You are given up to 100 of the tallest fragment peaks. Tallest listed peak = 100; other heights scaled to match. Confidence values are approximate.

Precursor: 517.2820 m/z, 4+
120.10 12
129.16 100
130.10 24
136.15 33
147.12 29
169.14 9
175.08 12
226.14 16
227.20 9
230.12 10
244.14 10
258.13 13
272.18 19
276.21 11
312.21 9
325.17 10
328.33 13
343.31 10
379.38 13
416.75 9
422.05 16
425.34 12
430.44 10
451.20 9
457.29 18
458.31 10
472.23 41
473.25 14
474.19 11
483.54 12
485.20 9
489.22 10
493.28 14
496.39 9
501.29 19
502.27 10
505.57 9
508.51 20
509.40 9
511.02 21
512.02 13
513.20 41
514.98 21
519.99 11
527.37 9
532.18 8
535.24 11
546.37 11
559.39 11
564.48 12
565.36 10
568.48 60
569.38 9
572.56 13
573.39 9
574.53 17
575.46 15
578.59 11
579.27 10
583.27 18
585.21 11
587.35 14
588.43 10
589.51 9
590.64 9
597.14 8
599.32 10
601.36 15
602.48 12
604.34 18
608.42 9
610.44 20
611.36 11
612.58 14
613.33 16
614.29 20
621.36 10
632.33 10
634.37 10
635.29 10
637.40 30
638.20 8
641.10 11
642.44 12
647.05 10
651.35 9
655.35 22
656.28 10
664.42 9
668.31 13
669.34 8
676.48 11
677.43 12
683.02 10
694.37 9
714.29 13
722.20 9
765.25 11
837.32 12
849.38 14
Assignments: {"y1+": 147.12, "y2+": 276.21, "y4+": 472.23, "y5+": 601.36, "y6+": 714.29, "y9++": 519.99, "y10++": 568.48, "y12++": 683.02, "b9++": 514.98, "y1-H2O+": 129.16, "b2+ or b4++": 244.14, "p-H2O++++": 513.20, "y4+ isotope": 473.25}
Possible peptides: {"KDENSQTKPPVKIEPVEK": "very strong"}
PTMs: none; Formula: C90H152N24O31; Monoisotopic mass: 2065.1055 Da; Matched intensity: 26%; Bond coverage: 8 of 17

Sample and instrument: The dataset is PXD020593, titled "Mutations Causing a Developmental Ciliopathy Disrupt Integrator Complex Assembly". The study covers Drosophila melanogaster and Homo sapiens. Recorded for this sample: strain: S2. Proteins were digested with trypsin. The spectra were recorded on Orbitrap Fusion. Fragment m/z values are accurate only to about 0.5.